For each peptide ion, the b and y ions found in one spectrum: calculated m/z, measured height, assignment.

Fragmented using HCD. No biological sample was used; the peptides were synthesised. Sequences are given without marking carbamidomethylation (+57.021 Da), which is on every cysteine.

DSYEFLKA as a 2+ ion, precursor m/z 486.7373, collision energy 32
203.066 30 b2
218.150 100 y2
331.234 28 y3
366.130 6 b3
385.708 5 y6^2+
478.302 46 y4
495.172 11 b4
607.345 59 y5
642.241 3 b5
770.408 35 y6
857.440 3 y7

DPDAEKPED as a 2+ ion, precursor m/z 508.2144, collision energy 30
134.045 14 y1
213.087 48 b2
328.114 53 b3
360.140 64 y3
399.151 17 b4
441.696 8 b8^2+
450.701 100 y8^2+
488.235 28 y4
528.194 11 b5
617.278 37 y5
688.315 40 y6
803.342 71 y7

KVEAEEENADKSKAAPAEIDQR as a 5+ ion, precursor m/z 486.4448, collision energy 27
175.119 13 y1
209.606 4 y3^2+
266.148 17 y4^2+
303.178 70 y2
357.213 13 b3
408.193 3 b7^2+
414.714 4 y7^2+
418.204 100 y3
428.250 17 b4
465.214 7 b8^2+
500.733 6 b9^2+
531.289 45 y4
534.265 10 b15^3+
538.613 6 y15^3+
557.293 10 b5
566.616 6 b16^3+
581.627 10 y16^3+
590.295 32 b17^3+
624.641 10 y17^3+
633.309 51 b18^3+
660.331 8 y5
686.336 11 b6
800.894 10 b15^2+
815.378 10 b7
828.421 4 y7
929.421 4 b8

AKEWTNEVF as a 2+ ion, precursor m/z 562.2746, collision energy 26
166.086 100 y1
200.139 7 b2
265.155 23 y2
329.182 3 b3
365.680 1 b6^2+
394.197 2 y3
430.201 27 b7^2+
479.735 4 b8^2+
508.240 3 y4
515.261 10 b4
609.288 3 y5
616.309 7 b5
730.352 7 b6
795.367 1 y6
859.394 82 b7
924.410 2 y7
958.463 56 b8